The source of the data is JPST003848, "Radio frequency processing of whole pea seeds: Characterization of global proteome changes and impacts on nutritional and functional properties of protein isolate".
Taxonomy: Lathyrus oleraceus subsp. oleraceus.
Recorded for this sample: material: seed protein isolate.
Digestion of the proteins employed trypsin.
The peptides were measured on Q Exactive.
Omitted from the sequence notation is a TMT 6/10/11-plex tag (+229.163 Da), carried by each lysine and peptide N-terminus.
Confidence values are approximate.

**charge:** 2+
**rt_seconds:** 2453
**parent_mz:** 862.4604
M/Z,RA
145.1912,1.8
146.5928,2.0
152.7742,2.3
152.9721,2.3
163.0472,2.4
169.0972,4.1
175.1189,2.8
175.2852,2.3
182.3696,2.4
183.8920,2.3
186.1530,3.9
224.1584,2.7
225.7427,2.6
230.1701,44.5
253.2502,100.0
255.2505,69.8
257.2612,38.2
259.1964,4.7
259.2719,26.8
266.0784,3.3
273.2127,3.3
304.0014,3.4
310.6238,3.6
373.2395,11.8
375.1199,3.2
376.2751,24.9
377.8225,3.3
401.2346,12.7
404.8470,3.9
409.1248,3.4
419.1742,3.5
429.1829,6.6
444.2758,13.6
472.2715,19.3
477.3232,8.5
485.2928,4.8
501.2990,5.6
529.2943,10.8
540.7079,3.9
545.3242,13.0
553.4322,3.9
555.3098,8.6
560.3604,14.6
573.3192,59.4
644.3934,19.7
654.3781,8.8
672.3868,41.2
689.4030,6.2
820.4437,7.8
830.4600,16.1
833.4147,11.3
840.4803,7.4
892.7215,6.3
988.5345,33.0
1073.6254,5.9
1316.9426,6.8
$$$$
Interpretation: GNATVPAM[Oxidation]EMTK
Probability correct: 0.65
Also possible: GNATVPAMEM[Oxidation]TK 0.35
The site of the modification is ambiguous.
From protein: 5-methyltetrahydropteroyltriglutamate--homocysteine S-methyltransferase (KIW84_032937, A0A068LJH6)
Residues: 100-111
Annotation for the leading candidate: 573.32 b4, 230.17 tag ion, 672.39 b5, 988.53 y7-CH4SO, 376.28 y1, 644.39 a5, 472.27 b3, 830.46 precursor-CH4SO(2+), 444.28 a3, 545.32 a4, 401.23 b2, 373.24 a2, 654.38 b5-H2O, 555.31 b4-H2O, 477.32 y2, 820.44 y5-CH4SO, 840.48 b7, 259.20 a1